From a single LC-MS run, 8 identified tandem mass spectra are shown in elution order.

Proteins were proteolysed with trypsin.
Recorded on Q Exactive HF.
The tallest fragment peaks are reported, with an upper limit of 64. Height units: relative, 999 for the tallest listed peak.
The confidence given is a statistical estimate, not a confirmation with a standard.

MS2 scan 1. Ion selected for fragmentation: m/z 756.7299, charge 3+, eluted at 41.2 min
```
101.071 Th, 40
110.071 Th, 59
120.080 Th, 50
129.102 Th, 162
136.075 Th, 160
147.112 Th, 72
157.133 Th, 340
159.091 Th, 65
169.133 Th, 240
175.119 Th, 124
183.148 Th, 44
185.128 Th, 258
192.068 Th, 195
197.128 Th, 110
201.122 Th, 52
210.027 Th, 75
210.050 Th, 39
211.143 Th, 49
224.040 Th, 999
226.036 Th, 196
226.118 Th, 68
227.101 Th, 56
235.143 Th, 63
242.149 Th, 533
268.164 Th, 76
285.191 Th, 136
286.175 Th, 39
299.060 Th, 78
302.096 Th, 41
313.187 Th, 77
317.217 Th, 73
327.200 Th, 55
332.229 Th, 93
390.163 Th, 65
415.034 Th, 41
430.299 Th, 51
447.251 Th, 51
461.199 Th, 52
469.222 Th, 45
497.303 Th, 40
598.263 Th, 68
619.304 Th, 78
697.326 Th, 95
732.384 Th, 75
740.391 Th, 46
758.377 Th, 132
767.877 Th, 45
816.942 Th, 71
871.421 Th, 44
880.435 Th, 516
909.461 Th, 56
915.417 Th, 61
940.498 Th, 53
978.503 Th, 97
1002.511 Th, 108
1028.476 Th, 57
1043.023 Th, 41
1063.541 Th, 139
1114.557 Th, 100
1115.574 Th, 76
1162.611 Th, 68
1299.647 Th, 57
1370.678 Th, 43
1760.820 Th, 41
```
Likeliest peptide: ALGAPVPEYAHVSMILGDDGKK - 99%
Molecular formula: C101H162N26O31S
Marked peaks:
```
101.071 Th, 40 [unknown]
110.071 Th, 59 [imm. H]
120.080 Th, 50 [unknown]
129.102 Th, 162 [y1-H2O]
136.075 Th, 160 [imm. Y]
147.112 Th, 72 [y1]
157.133 Th, 340 [a2]
159.091 Th, 65 [unknown]
169.133 Th, 240 [unknown]
175.119 Th, 124 [unknown]
183.148 Th, 44 [unknown]
185.128 Th, 258 [b2]
192.068 Th, 195 [unknown]
197.128 Th, 110 [unknown]
201.122 Th, 52 [unknown]
210.027 Th, 75 [unknown]
210.050 Th, 39 [unknown]
211.143 Th, 49 [unknown]
224.040 Th, 999 [unknown]
226.036 Th, 196 [unknown]
226.118 Th, 68 [int(GAP)]
227.101 Th, 56 [unknown]
235.143 Th, 63 [unknown]
242.149 Th, 533 [b3]
268.164 Th, 76 [int(APV)]
285.191 Th, 136 [a4]
286.175 Th, 39 [unknown]
299.060 Th, 78 [unknown]
302.096 Th, 41 [unknown]
313.187 Th, 77 [b4]
317.217 Th, 73 [unknown]
327.200 Th, 55 [unknown]
332.229 Th, 93 [y3]
390.163 Th, 65 [int(PEY)]
415.034 Th, 41 [unknown]
430.299 Th, 51 [unknown]
447.251 Th, 51 [y4]
461.199 Th, 52 [int(PEYA)]
469.222 Th, 45 [unknown]
497.303 Th, 40 [unknown]
598.263 Th, 68 [int(PEYAH)]
619.304 Th, 78 [y6]
697.326 Th, 95 [int(PEYAHV)]
732.384 Th, 75 [y7]
740.391 Th, 46 [unknown]
758.377 Th, 132 [y14-H2O²⁺]
767.877 Th, 45 [unknown]
816.942 Th, 71 [unknown]
871.421 Th, 44 [y16-H2O²⁺]
880.435 Th, 516 [y16²⁺]
909.461 Th, 56 [unknown]
915.417 Th, 61 [unknown]
940.498 Th, 53 [unknown]
978.503 Th, 97 [y18²⁺]
1002.511 Th, 108 [unknown]
1028.476 Th, 57 [unknown]
1043.023 Th, 41 [unknown]
1063.541 Th, 139 [y10]
1114.557 Th, 100 [unknown]
1115.574 Th, 76 [unknown]
1162.611 Th, 68 [y11]
1299.647 Th, 57 [unknown]
1370.678 Th, 43 [unknown]
1760.820 Th, 41 [unknown]
```

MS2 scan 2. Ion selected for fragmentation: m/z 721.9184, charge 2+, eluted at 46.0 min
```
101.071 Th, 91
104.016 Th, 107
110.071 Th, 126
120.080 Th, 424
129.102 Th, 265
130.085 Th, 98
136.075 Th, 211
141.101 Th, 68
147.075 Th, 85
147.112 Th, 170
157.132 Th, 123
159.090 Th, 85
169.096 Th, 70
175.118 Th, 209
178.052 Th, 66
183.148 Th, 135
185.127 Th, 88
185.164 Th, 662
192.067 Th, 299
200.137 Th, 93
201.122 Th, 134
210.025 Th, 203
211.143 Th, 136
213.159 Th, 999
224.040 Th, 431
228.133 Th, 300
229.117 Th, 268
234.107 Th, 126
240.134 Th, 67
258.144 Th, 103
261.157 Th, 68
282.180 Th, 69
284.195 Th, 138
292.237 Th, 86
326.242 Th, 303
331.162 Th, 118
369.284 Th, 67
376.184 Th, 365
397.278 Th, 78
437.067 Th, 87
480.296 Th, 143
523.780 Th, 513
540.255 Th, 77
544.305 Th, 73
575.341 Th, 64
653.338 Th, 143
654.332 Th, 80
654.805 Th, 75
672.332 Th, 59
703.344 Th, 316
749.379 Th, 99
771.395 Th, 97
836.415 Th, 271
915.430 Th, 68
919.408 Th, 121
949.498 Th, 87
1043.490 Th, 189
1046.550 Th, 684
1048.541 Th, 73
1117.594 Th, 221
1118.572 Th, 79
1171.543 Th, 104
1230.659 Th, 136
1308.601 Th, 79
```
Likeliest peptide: LVIAPLSC[+71.0371]SLVEK - 90%
Marked peaks:
```
101.071 Th, 91 [unknown]
104.016 Th, 107 [unknown]
110.071 Th, 126 [unknown]
120.080 Th, 424 [unknown]
129.102 Th, 265 [y1-H2O]
130.085 Th, 98 [y1-NH3]
136.075 Th, 211 [unknown]
141.101 Th, 68 [unknown]
147.075 Th, 85 [unknown]
147.112 Th, 170 [y1]
157.132 Th, 123 [unknown]
159.090 Th, 85 [unknown]
169.096 Th, 70 [unknown]
175.118 Th, 209 [unknown]
178.052 Th, 66 [unknown]
183.148 Th, 135 [unknown]
185.127 Th, 88 [unknown]
185.164 Th, 662 [a2]
192.067 Th, 299 [unknown]
200.137 Th, 93 [unknown]
201.122 Th, 134 [unknown]
210.025 Th, 203 [unknown]
211.143 Th, 136 [unknown]
213.159 Th, 999 [b2]
224.040 Th, 431 [unknown]
228.133 Th, 300 [unknown]
229.117 Th, 268 [unknown]
234.107 Th, 126 [unknown]
240.134 Th, 67 [unknown]
258.144 Th, 103 [y2-H2O]
261.157 Th, 68 [unknown]
282.180 Th, 69 [int(IAP)]
284.195 Th, 138 [int(VIA)]
292.237 Th, 86 [unknown]
326.242 Th, 303 [b3]
331.162 Th, 118 [unknown]
369.284 Th, 67 [a4]
376.184 Th, 365 [unknown]
397.278 Th, 78 [b4]
437.067 Th, 87 [unknown]
480.296 Th, 143 [unknown]
523.780 Th, 513 [y9²⁺]
540.255 Th, 77 [unknown]
544.305 Th, 73 [unknown]
575.341 Th, 64 [y5]
653.338 Th, 143 [unknown]
654.332 Th, 80 [unknown]
654.805 Th, 75 [unknown]
672.332 Th, 59 [int(PLSC[+71.0371]SL)]
703.344 Th, 316 [unknown]
749.379 Th, 99 [y6]
771.395 Th, 97 [unknown]
836.415 Th, 271 [y7]
915.430 Th, 68 [unknown]
919.408 Th, 121 [unknown]
949.498 Th, 87 [y8]
1043.490 Th, 189 [unknown]
1046.550 Th, 684 [y9]
1048.541 Th, 73 [unknown]
1117.594 Th, 221 [y10]
1118.572 Th, 79 [unknown]
1171.543 Th, 104 [unknown]
1230.659 Th, 136 [y11]
1308.601 Th, 79 [unknown]
```

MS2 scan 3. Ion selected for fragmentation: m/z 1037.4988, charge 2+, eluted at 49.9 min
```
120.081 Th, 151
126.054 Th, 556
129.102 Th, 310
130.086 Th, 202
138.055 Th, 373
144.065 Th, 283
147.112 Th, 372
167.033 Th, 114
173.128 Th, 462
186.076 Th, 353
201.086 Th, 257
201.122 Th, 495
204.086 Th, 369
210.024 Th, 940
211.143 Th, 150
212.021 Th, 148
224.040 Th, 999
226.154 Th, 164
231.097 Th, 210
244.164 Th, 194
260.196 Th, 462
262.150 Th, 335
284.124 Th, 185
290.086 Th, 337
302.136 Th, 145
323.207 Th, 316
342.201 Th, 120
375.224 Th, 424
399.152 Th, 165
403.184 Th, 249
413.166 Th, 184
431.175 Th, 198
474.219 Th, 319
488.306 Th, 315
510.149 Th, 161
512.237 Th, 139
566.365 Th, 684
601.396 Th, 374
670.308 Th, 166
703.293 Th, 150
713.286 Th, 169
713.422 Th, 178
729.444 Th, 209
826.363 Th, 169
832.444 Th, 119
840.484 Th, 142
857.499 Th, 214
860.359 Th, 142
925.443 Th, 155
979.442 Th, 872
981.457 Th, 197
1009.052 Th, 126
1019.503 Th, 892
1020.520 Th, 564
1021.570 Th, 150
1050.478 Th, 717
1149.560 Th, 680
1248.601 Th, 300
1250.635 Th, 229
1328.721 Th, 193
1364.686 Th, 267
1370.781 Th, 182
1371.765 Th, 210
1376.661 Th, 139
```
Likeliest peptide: LPEGDWQVVAPFTQEDSR - 90%
Molecular formula: C92H136N24O31
Marked peaks:
```
120.081 Th, 151 [imm. F]
126.054 Th, 556 [unknown]
129.102 Th, 310 [unknown]
130.086 Th, 202 [unknown]
138.055 Th, 373 [unknown]
144.065 Th, 283 [unknown]
147.112 Th, 372 [unknown]
167.033 Th, 114 [unknown]
173.128 Th, 462 [unknown]
186.076 Th, 353 [unknown]
201.086 Th, 257 [unknown]
201.122 Th, 495 [unknown]
204.086 Th, 369 [unknown]
210.024 Th, 940 [unknown]
211.143 Th, 150 [b2]
212.021 Th, 148 [unknown]
224.040 Th, 999 [unknown]
226.154 Th, 164 [unknown]
231.097 Th, 210 [unknown]
244.164 Th, 194 [unknown]
260.196 Th, 462 [unknown]
262.150 Th, 335 [y2]
284.124 Th, 185 [unknown]
290.086 Th, 337 [unknown]
302.136 Th, 145 [unknown]
323.207 Th, 316 [unknown]
342.201 Th, 120 [unknown]
375.224 Th, 424 [unknown]
399.152 Th, 165 [unknown]
403.184 Th, 249 [unknown]
413.166 Th, 184 [unknown]
431.175 Th, 198 [unknown]
474.219 Th, 319 [unknown]
488.306 Th, 315 [unknown]
510.149 Th, 161 [unknown]
512.237 Th, 139 [b5]
566.365 Th, 684 [unknown]
601.396 Th, 374 [unknown]
670.308 Th, 166 [unknown]
703.293 Th, 150 [unknown]
713.286 Th, 169 [unknown]
713.422 Th, 178 [unknown]
729.444 Th, 209 [unknown]
826.363 Th, 169 [b7]
832.444 Th, 119 [unknown]
840.484 Th, 142 [unknown]
857.499 Th, 214 [unknown]
860.359 Th, 142 [unknown]
925.443 Th, 155 [b8]
979.442 Th, 872 [y8]
981.457 Th, 197 [unknown]
1009.052 Th, 126 [unknown]
1019.503 Th, 892 [unknown]
1020.520 Th, 564 [unknown]
1021.570 Th, 150 [unknown]
1050.478 Th, 717 [y9]
1149.560 Th, 680 [y10]
1248.601 Th, 300 [y11]
1250.635 Th, 229 [unknown]
1328.721 Th, 193 [unknown]
1364.686 Th, 267 [unknown]
1370.781 Th, 182 [unknown]
1371.765 Th, 210 [unknown]
1376.661 Th, 139 [y12]
```

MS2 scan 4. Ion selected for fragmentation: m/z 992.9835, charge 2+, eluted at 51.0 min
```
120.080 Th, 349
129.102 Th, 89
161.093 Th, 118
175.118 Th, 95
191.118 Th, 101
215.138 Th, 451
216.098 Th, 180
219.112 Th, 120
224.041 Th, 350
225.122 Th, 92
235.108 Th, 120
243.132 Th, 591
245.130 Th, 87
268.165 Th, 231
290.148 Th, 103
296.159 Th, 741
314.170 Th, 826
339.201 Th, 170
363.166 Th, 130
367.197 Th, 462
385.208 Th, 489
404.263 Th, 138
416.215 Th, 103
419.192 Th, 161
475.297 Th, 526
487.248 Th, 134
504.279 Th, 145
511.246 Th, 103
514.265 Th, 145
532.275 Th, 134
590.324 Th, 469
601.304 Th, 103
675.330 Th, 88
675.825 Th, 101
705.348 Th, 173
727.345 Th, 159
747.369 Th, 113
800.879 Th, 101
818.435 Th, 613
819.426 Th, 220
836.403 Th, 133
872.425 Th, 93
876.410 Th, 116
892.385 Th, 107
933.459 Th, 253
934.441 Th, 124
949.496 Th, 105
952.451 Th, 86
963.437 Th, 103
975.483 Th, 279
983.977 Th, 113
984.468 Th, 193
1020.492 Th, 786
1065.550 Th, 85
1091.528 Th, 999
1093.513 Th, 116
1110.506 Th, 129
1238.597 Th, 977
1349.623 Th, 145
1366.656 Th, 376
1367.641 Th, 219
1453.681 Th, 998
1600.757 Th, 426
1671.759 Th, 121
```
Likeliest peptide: ELAAFSQFASDLDDATRK - 99%
Molecular formula: C86H133N23O31
Marked peaks:
```
120.080 Th, 349 [imm. F]
129.102 Th, 89 [y1-H2O]
161.093 Th, 118 [unknown]
175.118 Th, 95 [unknown]
191.118 Th, 101 [int(AF-CO)]
215.138 Th, 451 [a2]
216.098 Th, 180 [int(SQ)]
219.112 Th, 120 [int(AF)]
224.041 Th, 350 [unknown]
225.122 Th, 92 [b2-H2O]
235.108 Th, 120 [int(FS)]
243.132 Th, 591 [b2]
245.130 Th, 87 [unknown]
268.165 Th, 231 [unknown]
290.148 Th, 103 [int(AAF)]
296.159 Th, 741 [b3-H2O]
314.170 Th, 826 [b3]
339.201 Th, 170 [unknown]
363.166 Th, 130 [int(FSQ)]
367.197 Th, 462 [b4-H2O]
385.208 Th, 489 [b4]
404.263 Th, 138 [y3]
416.215 Th, 103 [unknown]
419.192 Th, 161 [unknown]
475.297 Th, 526 [y4]
487.248 Th, 134 [unknown]
504.279 Th, 145 [a5]
511.246 Th, 103 [unknown]
514.265 Th, 145 [b5-H2O]
532.275 Th, 134 [b5]
590.324 Th, 469 [y5]
601.304 Th, 103 [unknown]
675.330 Th, 88 [unknown]
675.825 Th, 101 [unknown]
705.348 Th, 173 [y6]
727.345 Th, 159 [y13²⁺]
747.369 Th, 113 [b7]
800.879 Th, 101 [y14²⁺]
818.435 Th, 613 [y7]
819.426 Th, 220 [unknown]
836.403 Th, 133 [y15²⁺]
872.425 Th, 93 [unknown]
876.410 Th, 116 [unknown]
892.385 Th, 107 [unknown]
933.459 Th, 253 [y8]
934.441 Th, 124 [unknown]
949.496 Th, 105 [unknown]
952.451 Th, 86 [unknown]
963.437 Th, 103 [unknown]
975.483 Th, 279 [unknown]
983.977 Th, 113 [precursor-H2O²⁺]
984.468 Th, 193 [precursor-NH3²⁺]
1020.492 Th, 786 [y9]
1065.550 Th, 85 [unknown]
1091.528 Th, 999 [y10]
1093.513 Th, 116 [unknown]
1110.506 Th, 129 [unknown]
1238.597 Th, 977 [y11]
1349.623 Th, 145 [y12-NH3]
1366.656 Th, 376 [y12]
1367.641 Th, 219 [unknown]
1453.681 Th, 998 [y13]
1600.757 Th, 426 [y14]
1671.759 Th, 121 [unknown]
```

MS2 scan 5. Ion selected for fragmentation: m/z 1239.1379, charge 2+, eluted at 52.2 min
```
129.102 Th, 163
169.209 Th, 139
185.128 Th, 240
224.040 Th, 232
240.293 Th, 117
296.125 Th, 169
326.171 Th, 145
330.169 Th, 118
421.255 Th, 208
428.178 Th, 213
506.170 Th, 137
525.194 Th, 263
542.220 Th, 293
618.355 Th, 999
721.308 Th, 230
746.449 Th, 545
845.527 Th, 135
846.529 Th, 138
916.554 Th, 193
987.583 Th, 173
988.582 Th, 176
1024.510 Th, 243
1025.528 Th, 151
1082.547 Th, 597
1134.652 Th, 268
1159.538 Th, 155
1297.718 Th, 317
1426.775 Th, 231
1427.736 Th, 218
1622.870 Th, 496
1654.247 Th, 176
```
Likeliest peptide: LAEPSENNPVEYFAAVKPNLFK - 99%
Molecular formula: C115H173N27O34
Marked peaks:
```
129.102 Th, 163 [y1-H2O]
169.209 Th, 139 [unknown]
185.128 Th, 240 [b2]
224.040 Th, 232 [unknown]
240.293 Th, 117 [unknown]
296.125 Th, 169 [unknown]
326.171 Th, 145 [unknown]
330.169 Th, 118 [unknown]
421.255 Th, 208 [unknown]
428.178 Th, 213 [unknown]
506.170 Th, 137 [unknown]
525.194 Th, 263 [unknown]
542.220 Th, 293 [int(PSENN)]
618.355 Th, 999 [y5]
721.308 Th, 230 [unknown]
746.449 Th, 545 [y6]
845.527 Th, 135 [y7]
846.529 Th, 138 [y7 isotope]
916.554 Th, 193 [y8]
987.583 Th, 173 [y9]
988.582 Th, 176 [y9 isotope]
1024.510 Th, 243 [unknown]
1025.528 Th, 151 [y18-NH3²⁺]
1082.547 Th, 597 [y19²⁺]
1134.652 Th, 268 [y10]
1159.538 Th, 155 [unknown]
1297.718 Th, 317 [y11]
1426.775 Th, 231 [y12]
1427.736 Th, 218 [unknown]
1622.870 Th, 496 [y14]
1654.247 Th, 176 [unknown]
```

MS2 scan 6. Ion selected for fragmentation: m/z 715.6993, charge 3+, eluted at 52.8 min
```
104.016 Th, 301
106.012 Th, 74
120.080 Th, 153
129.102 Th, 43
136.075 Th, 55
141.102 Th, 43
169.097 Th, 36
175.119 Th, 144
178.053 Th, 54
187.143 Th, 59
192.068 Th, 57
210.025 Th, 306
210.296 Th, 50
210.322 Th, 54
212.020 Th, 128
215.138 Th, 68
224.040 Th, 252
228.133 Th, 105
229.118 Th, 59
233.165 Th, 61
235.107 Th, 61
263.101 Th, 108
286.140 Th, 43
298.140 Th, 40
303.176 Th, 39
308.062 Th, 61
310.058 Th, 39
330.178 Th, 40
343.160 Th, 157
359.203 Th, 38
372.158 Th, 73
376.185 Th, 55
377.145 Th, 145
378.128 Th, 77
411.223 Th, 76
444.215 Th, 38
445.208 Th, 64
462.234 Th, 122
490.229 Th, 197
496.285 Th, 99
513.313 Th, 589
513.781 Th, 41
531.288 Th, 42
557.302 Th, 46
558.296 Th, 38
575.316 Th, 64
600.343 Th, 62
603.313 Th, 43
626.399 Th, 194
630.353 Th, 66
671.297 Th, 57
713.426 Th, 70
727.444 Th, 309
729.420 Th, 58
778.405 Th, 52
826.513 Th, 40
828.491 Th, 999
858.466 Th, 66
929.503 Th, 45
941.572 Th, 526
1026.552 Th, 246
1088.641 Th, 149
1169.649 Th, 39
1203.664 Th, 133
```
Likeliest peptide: QANELDYATLPAEVVEQVR - 90%
Molecular formula: C93H149N25O33
Marked peaks:
```
104.016 Th, 301 [unknown]
106.012 Th, 74 [unknown]
120.080 Th, 153 [unknown]
129.102 Th, 43 [unknown]
136.075 Th, 55 [imm. Y]
141.102 Th, 43 [unknown]
169.097 Th, 36 [unknown]
175.119 Th, 144 [y1]
178.053 Th, 54 [unknown]
187.143 Th, 59 [unknown]
192.068 Th, 57 [unknown]
210.025 Th, 306 [unknown]
210.296 Th, 50 [unknown]
210.322 Th, 54 [unknown]
212.020 Th, 128 [unknown]
215.138 Th, 68 [unknown]
224.040 Th, 252 [unknown]
228.133 Th, 105 [unknown]
229.118 Th, 59 [unknown]
233.165 Th, 61 [unknown]
235.107 Th, 61 [unknown]
263.101 Th, 108 [unknown]
286.140 Th, 43 [unknown]
298.140 Th, 40 [unknown]
303.176 Th, 39 [unknown]
308.062 Th, 61 [unknown]
310.058 Th, 39 [unknown]
330.178 Th, 40 [unknown]
343.160 Th, 157 [unknown]
359.203 Th, 38 [unknown]
372.158 Th, 73 [unknown]
376.185 Th, 55 [unknown]
377.145 Th, 145 [unknown]
378.128 Th, 77 [unknown]
411.223 Th, 76 [unknown]
444.215 Th, 38 [unknown]
445.208 Th, 64 [unknown]
462.234 Th, 122 [unknown]
490.229 Th, 197 [unknown]
496.285 Th, 99 [unknown]
513.313 Th, 589 [unknown]
513.781 Th, 41 [y9²⁺]
531.288 Th, 42 [y4]
557.302 Th, 46 [unknown]
558.296 Th, 38 [unknown]
575.316 Th, 64 [unknown]
600.343 Th, 62 [unknown]
603.313 Th, 43 [unknown]
626.399 Th, 194 [unknown]
630.353 Th, 66 [y5]
671.297 Th, 57 [b6]
713.426 Th, 70 [unknown]
727.444 Th, 309 [unknown]
729.420 Th, 58 [y6]
778.405 Th, 52 [unknown]
826.513 Th, 40 [unknown]
828.491 Th, 999 [unknown]
858.466 Th, 66 [y7]
929.503 Th, 45 [y8]
941.572 Th, 526 [unknown]
1026.552 Th, 246 [y9]
1088.641 Th, 149 [unknown]
1169.649 Th, 39 [unknown]
1203.664 Th, 133 [unknown]
```

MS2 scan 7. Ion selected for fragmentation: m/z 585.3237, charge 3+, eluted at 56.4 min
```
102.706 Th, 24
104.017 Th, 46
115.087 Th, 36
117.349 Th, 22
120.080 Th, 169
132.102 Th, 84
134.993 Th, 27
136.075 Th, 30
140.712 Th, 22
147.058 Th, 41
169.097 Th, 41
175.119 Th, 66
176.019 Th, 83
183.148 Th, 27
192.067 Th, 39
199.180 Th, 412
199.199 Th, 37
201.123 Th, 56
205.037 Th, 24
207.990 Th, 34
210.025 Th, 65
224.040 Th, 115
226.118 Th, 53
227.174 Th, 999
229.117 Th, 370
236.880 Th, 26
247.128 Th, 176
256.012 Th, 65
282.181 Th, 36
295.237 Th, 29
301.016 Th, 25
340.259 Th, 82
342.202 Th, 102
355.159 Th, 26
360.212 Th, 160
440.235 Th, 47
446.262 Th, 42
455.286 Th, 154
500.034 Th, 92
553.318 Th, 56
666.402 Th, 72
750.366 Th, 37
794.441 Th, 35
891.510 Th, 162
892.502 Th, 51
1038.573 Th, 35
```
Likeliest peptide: LPALFC[+71.0371]FPQILQHR - 90%
Marked peaks:
```
102.706 Th, 24 [unknown]
104.017 Th, 46 [unknown]
115.087 Th, 36 [unknown]
117.349 Th, 22 [unknown]
120.080 Th, 169 [imm. F]
132.102 Th, 84 [unknown]
134.993 Th, 27 [unknown]
136.075 Th, 30 [unknown]
140.712 Th, 22 [unknown]
147.058 Th, 41 [unknown]
169.097 Th, 41 [unknown]
175.119 Th, 66 [y1]
176.019 Th, 83 [unknown]
183.148 Th, 27 [a2]
192.067 Th, 39 [unknown]
199.180 Th, 412 [unknown]
199.199 Th, 37 [unknown]
201.123 Th, 56 [unknown]
205.037 Th, 24 [unknown]
207.990 Th, 34 [unknown]
210.025 Th, 65 [unknown]
224.040 Th, 115 [unknown]
226.118 Th, 53 [unknown]
227.174 Th, 999 [unknown]
229.117 Th, 370 [unknown]
236.880 Th, 26 [unknown]
247.128 Th, 176 [unknown]
256.012 Th, 65 [unknown]
282.181 Th, 36 [b3]
295.237 Th, 29 [unknown]
301.016 Th, 25 [unknown]
340.259 Th, 82 [unknown]
342.202 Th, 102 [unknown]
355.159 Th, 26 [unknown]
360.212 Th, 160 [unknown]
440.235 Th, 47 [y3]
446.262 Th, 42 [y7²⁺]
455.286 Th, 154 [unknown]
500.034 Th, 92 [unknown]
553.318 Th, 56 [y4]
666.402 Th, 72 [y5]
750.366 Th, 37 [unknown]
794.441 Th, 35 [unknown]
891.510 Th, 162 [y7]
892.502 Th, 51 [unknown]
1038.573 Th, 35 [y8]
```

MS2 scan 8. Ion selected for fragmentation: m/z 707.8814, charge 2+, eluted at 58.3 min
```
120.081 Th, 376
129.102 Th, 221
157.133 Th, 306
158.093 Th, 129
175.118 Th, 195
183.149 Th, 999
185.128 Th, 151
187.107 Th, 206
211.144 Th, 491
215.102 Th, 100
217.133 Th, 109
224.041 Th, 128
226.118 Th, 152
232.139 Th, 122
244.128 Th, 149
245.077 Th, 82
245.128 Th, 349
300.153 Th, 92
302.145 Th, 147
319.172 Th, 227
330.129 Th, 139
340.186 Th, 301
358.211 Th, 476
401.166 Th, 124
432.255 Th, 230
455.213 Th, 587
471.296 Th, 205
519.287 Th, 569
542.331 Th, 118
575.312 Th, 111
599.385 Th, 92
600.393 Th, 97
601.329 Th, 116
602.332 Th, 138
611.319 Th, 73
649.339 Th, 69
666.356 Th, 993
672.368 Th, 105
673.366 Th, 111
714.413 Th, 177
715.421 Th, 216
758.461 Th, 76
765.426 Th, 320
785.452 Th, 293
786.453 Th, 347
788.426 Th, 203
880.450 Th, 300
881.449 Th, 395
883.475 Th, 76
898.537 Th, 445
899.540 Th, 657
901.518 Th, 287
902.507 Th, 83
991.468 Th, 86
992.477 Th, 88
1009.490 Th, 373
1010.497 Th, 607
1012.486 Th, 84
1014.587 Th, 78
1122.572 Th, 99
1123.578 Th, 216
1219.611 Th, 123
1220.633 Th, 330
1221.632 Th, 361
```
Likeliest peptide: DVDALLNVLSEAR - 90%
Molecular formula: C60H103N17O22
Marked peaks:
```
120.081 Th, 376 [unknown]
129.102 Th, 221 [unknown]
157.133 Th, 306 [unknown]
158.093 Th, 129 [y1-NH3]
175.118 Th, 195 [y1]
183.149 Th, 999 [unknown]
185.128 Th, 151 [unknown]
187.107 Th, 206 [a2]
211.144 Th, 491 [unknown]
215.102 Th, 100 [b2]
217.133 Th, 109 [unknown]
224.041 Th, 128 [unknown]
226.118 Th, 152 [unknown]
232.139 Th, 122 [unknown]
244.128 Th, 149 [unknown]
245.077 Th, 82 [unknown]
245.128 Th, 349 [unknown]
300.153 Th, 92 [unknown]
302.145 Th, 147 [unknown]
319.172 Th, 227 [unknown]
330.129 Th, 139 [b3]
340.186 Th, 301 [unknown]
358.211 Th, 476 [unknown]
401.166 Th, 124 [b4]
432.255 Th, 230 [unknown]
455.213 Th, 587 [unknown]
471.296 Th, 205 [unknown]
519.287 Th, 569 [unknown]
542.331 Th, 118 [unknown]
575.312 Th, 111 [y5]
599.385 Th, 92 [unknown]
600.393 Th, 97 [unknown]
601.329 Th, 116 [unknown]
602.332 Th, 138 [unknown]
611.319 Th, 73 [unknown]
649.339 Th, 69 [unknown]
666.356 Th, 993 [unknown]
672.368 Th, 105 [unknown]
673.366 Th, 111 [unknown]
714.413 Th, 177 [unknown]
715.421 Th, 216 [unknown]
758.461 Th, 76 [unknown]
765.426 Th, 320 [unknown]
785.452 Th, 293 [unknown]
786.453 Th, 347 [unknown]
788.426 Th, 203 [y7]
880.450 Th, 300 [unknown]
881.449 Th, 395 [unknown]
883.475 Th, 76 [unknown]
898.537 Th, 445 [unknown]
899.540 Th, 657 [unknown]
901.518 Th, 287 [y8]
902.507 Th, 83 [unknown]
991.468 Th, 86 [unknown]
992.477 Th, 88 [unknown]
1009.490 Th, 373 [unknown]
1010.497 Th, 607 [unknown]
1012.486 Th, 84 [unknown]
1014.587 Th, 78 [y9]
1122.572 Th, 99 [unknown]
1123.578 Th, 216 [unknown]
1219.611 Th, 123 [unknown]
1220.633 Th, 330 [unknown]
1221.632 Th, 361 [unknown]
```